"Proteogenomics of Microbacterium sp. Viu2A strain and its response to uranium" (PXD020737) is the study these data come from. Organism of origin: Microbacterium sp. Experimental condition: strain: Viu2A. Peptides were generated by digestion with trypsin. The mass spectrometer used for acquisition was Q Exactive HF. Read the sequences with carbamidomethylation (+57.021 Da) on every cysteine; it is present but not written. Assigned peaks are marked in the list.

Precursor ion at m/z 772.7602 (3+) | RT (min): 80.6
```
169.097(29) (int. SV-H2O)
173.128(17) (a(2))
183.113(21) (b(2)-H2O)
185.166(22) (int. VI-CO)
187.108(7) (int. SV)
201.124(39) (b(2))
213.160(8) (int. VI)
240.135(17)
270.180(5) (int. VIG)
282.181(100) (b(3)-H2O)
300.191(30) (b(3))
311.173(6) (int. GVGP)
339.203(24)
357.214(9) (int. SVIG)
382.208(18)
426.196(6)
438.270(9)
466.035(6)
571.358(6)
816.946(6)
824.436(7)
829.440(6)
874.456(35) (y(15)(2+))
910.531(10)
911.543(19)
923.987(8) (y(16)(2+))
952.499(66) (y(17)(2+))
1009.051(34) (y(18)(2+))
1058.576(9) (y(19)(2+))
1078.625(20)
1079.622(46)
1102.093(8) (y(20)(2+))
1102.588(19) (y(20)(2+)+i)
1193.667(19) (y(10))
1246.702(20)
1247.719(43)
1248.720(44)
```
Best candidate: ISVIGVGPERDQVVVRHDLLD
Confidence in the match: 0.90
Alternative assignments: none
Modified residues: none
Molecular formula: C101H170N30O32
Calculated mass: 2315.2597 Da
Bonds covered: 7 of 20
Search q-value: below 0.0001